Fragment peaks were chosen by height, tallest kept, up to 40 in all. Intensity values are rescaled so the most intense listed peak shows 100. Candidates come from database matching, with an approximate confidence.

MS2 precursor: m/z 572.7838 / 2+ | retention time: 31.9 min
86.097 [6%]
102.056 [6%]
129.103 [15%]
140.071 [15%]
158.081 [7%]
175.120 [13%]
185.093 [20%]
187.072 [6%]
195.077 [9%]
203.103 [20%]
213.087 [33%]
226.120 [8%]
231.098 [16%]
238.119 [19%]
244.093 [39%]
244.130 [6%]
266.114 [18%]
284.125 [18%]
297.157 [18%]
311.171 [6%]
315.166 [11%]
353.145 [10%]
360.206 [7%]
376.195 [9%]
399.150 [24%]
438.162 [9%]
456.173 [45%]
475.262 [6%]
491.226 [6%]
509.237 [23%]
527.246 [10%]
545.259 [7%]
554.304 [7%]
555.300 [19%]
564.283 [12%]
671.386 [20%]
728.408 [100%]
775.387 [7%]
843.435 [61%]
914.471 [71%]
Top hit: ETADGVPVNSR (very strong, 99%)
Modifications: none | Elemental formula: C46H77N15O19 | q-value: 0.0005 | From protein: Disco-interacting protein 2 homolog A (DIP2A, Q14689) | Protein's organism: Homo sapiens
Annotated peaks: y7 (728.41); y9 (914.47); y8 (843.44); b5-H2O (456.17); internal ADG (244.09); b2-H2O (213.09); b4-H2O (399.15); y6 (671.39); a2 (203.10); b3-H2O (284.13); b2 (231.10); y1 (175.12); y3 (376.20); y5-H2O (554.30); internal AD (187.07); internal PVN (311.17); y4 (475.26); a1 (102.06)

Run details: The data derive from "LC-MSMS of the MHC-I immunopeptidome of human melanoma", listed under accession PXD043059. Species of origin: Homo sapiens. The sample: extract: MHC class I immunoprecipitated peptides. Proteolytic digestion was not part of the sample preparation. Instrument = orbitrap.